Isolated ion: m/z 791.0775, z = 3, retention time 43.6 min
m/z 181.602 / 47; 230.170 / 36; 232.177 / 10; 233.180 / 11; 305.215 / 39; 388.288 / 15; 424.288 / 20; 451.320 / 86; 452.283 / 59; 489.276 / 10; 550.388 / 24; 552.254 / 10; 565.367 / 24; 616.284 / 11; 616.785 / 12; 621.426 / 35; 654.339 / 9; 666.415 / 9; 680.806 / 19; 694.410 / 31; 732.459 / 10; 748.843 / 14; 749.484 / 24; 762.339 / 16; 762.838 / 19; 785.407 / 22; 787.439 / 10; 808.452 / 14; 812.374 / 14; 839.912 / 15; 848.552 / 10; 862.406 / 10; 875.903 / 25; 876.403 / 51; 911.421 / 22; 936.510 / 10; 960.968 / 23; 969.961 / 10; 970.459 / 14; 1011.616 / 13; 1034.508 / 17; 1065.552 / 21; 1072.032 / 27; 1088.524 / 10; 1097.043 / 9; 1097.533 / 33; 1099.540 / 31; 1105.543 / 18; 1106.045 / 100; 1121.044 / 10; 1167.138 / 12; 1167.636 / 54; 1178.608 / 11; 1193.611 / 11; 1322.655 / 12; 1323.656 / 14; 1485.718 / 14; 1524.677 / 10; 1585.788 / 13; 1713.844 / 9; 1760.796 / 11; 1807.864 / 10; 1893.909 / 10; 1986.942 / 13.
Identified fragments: 451.32 [y1 +K(tmtpro)] | 550.39 [y2 +V] | 621.43 [y3 +A] | 749.48 [y4 +Q] | 848.55 [y5 +V] | 1011.62 [y6 +Y] | 1178.61 [y7 +E(k)] | 452.28 [b1 +(tmtpro)-F] | 565.37 [b2 +L] | 694.41 [b3 +E] | 808.45 [b4 +N] | 936.51 [b5 +Q] | 1065.55 [b6 +E] | 1193.61 [b7 +Q] | 732.46 [y4-17] | 424.29 [a1] | 666.42 [a3] | 785.41 [prec-17^3] | 305.22 [cleaved tag]
Proposed peptide: (tmtpro)-FLENQEQEYVQAVK(tmtpro) with a potassium ion in place of a proton (+37.956 Da) (unlocalised)
Estimated confidence: 0.90
Alternatives: none close
Species: Mus musculus

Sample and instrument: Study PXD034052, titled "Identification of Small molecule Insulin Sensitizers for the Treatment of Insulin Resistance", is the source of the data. Taxonomy: Mus musculus. Experimental condition: multiplex: pooled TMTpro-16plex channels of mixed experimental conditions. Digestion of the proteins employed trypsin. Fragmentation: HCD; instrument: Orbitrap Eclipse.